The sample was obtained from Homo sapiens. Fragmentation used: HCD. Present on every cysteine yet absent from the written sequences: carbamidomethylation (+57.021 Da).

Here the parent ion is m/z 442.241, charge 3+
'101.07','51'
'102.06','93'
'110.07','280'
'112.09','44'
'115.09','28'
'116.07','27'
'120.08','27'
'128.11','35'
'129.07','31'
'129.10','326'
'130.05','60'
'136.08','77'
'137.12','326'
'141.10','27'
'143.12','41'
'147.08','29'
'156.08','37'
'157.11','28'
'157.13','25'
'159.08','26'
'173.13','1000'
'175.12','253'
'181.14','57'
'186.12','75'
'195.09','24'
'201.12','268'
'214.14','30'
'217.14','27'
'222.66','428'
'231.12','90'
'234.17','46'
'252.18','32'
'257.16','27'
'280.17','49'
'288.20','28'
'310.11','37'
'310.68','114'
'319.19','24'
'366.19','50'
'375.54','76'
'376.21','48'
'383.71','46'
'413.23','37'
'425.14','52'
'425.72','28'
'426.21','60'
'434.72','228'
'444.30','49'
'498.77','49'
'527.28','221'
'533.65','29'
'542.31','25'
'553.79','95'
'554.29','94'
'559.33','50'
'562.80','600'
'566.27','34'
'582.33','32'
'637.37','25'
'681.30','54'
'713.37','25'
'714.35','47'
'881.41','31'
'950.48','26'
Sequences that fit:
1) SLAGKHGDDLRR, probability 0.99
Molecular formula: C54H93N21O18; Calculated monoisotopic mass: 1323.7007 Da; Explained intensity: 70%; Observed mass: 1323.701 Da; Order taken from the database: G7-D8, L10-R11
Fragment annotation: AG-CO internal = 101.07 | imm. H = 110.07 | imm. R-NH3 = 112.09 | AG internal = 129.07 | y1-H2O = 157.11 | a2 = 173.13 | y1 = 175.12 | GK internal = 186.12 | HG internal = 195.09 | b2 = 201.12 | y3-NH3++ = 214.14 | y3++ = 222.66 | AGK internal = 257.16 | y4++ = 280.17 | HGD internal = 310.11 | y6++ = 366.19 | y10+++ = 375.54 | y11+++ = 413.23 | HGDD internal = 425.14 | y7-H2O++ = 425.72 | y7-NH3++ = 426.21 | y7++ = 434.72 | y3 = 444.30 | y8++ = 498.77 | y9++ = 527.28 | y10-H2O++ = 553.79 | y10-NH3++ = 554.29 | y4 = 559.33 | y10++ = 562.80 | y6-H2O = 713.37 | y6-NH3 = 714.35 | b9 = 881.41